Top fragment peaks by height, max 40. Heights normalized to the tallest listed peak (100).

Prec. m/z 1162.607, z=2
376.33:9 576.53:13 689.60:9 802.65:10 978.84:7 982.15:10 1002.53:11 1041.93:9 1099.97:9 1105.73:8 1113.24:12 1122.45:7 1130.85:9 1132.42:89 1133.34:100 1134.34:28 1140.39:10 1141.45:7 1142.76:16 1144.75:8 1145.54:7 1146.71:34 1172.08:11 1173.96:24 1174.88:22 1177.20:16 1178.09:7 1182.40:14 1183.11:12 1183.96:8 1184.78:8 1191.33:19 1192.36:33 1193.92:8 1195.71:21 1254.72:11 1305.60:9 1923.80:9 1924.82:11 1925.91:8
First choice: QEIEC(cam)QNQEYSLLLSIK(tmt)
Match confidence: high
Mods: carbamidomethylation on C5 and a TMT 6/10/11-plex tag on K17
Intensity explained: 9%
Cleavages seen: 4 of 16
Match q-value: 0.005
Protein match: Keratin, type I cytoskeletal 9 (KRT9, P35527)
Location: 428-444
Protein's organism: Homo sapiens
Residues whose order the peaks leave open: Q1-L12, S15-I16
Marked peaks:
376.33 9 y1
576.53 13 y3
689.60 9 y4
802.65 10 y5
978.84 7 n/a
982.15 10 n/a
1002.53 11 a8
1041.93 9 n/a
1099.97 9 n/a
1105.73 8 n/a
1113.24 12 n/a
1122.45 7 n/a
1130.85 9 n/a
1132.42 89 n/a
1133.34 100 n/a
1134.34 28 n/a
1140.39 10 n/a
1141.45 7 n/a
1142.76 16 n/a
1144.75 8 n/a
1145.54 7 n/a
1146.71 34 n/a
1172.08 11 n/a
1173.96 24 n/a
1174.88 22 n/a
1177.20 16 n/a
1178.09 7 n/a
1182.40 14 n/a
1183.11 12 n/a
1183.96 8 n/a
1184.78 8 n/a
1191.33 19 n/a
1192.36 33 n/a
1193.92 8 n/a
1195.71 21 n/a
1254.72 11 n/a
1305.60 9 b10-NH3
1923.80 9 n/a
1924.82 11 n/a
1925.91 8 n/a

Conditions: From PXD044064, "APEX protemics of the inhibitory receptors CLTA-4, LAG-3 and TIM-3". organism=Mus musculus. The sample: strain: CL4 TCR transgenic BALB/c; material: CD8+ cytotoxic T cells; medium: IL-2 medium; extract: streptavidin pull-down of APEX2 biotinylated proteins. The digesting enzyme was trypsin. Measured on Orbitrap Fusion (CID). The fragment scans are low resolution (about ±0.5 m/z).